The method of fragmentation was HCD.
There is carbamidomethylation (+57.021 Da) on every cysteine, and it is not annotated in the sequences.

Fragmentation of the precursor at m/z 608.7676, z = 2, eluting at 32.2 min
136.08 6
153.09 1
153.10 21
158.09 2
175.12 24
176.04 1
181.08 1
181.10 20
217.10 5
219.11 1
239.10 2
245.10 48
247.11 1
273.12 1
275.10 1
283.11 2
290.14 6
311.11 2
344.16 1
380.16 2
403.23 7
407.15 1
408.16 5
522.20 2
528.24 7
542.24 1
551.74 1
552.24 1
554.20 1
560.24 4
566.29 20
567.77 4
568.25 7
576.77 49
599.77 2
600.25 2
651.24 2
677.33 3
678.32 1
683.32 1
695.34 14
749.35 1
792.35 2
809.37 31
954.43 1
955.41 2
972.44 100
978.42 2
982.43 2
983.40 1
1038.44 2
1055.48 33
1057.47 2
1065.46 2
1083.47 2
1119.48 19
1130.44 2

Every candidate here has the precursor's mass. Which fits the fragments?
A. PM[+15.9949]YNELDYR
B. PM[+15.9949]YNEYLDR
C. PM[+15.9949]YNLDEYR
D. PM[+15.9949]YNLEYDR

Best fit: B
A count of matched b and y ions gives 11 for A, 13 for B, 9 for C and 10 for D.

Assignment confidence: high
Labelled peaks:
  136.08 immonium Y
  158.09 y1-NH3
  175.12 y1
  181.10 b2-CH4SO
  217.10 a2
  245.10 b2
  273.12 y2-NH3
  283.11 M[+15.9949]Y-CO internal
  290.14 y2
  311.11 M[+15.9949]Y internal
  344.16 b3-CH4SO
  380.16 a3
  403.23 y3
  407.15 YNE internal
  408.16 b3
  522.20 b4
  528.24 y8-CH4SO^2
  560.24 y8^2
  566.29 y4
  576.77 p-CH4SO^2
  599.77 p-H2O^2
  600.25 p-NH3^2
  651.24 b5
  677.33 y5-H2O
  678.32 y5-NH3
  695.34 y5
  792.35 y6-NH3
  809.37 y6
  954.43 y7-H2O
  955.41 y7-NH3
  972.44 y7
  978.42 b8-CH4SO
  1055.48 y8-CH4SO
  1119.48 y8